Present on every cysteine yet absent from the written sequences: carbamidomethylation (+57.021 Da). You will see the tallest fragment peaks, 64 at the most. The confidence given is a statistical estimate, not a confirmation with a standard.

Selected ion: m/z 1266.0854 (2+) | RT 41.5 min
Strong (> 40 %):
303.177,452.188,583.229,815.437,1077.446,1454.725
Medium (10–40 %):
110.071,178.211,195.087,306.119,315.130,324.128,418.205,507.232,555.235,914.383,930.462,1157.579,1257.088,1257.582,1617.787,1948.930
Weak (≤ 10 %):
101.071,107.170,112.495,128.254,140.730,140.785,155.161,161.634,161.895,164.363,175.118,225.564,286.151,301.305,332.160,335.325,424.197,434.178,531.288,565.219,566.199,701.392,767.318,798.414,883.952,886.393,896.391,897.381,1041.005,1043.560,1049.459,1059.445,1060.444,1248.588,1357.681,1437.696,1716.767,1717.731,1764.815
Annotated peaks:
175.118	y1 +R
303.177	y2 +Q
418.205	y3 +D
531.288	y4 +I
701.392	y6 +GL
815.437	y7 +N
930.462	y8 +D
1043.560	y9 +L
1157.579	y10 +N
1357.681	y12 +AE
1454.725	y13 +P
1617.787	y14 +Y
1948.930	y17 +PSF
195.087	b2 +HG
324.128	b3 +E
452.188	b4 +Q
583.229	b5 +M
767.318	b7 +PS
914.383	b8 +F
1077.446	b9 +Y
286.151	y2-NH3
798.414	y7-NH3
1437.696	y13-NH3
306.119	b3-H2O
434.178	b4-H2O
565.219	b5-H2O
566.199	b5-NH3
1059.445	b9-H2O
424.197	a4
555.235	a5
886.393	a8
1049.459	a9
1257.088	precursor-H2O++
1257.582	precursor-NH3++
315.130	internal GEQ
332.160	internal PSF
101.071	imm. Q
110.071	imm. H
Interpretation: HGEQMPSFYPAENLDNGLIDQR (0.99)
Chemical formula: C109H163N31O37S
Intensity explained: 88%
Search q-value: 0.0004
Neutral mass: 2530.156 Da

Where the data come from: Fragmentation by HCD; spectra measured on Orbitrap Fusion ETD. Sample: chemically synthesised peptides.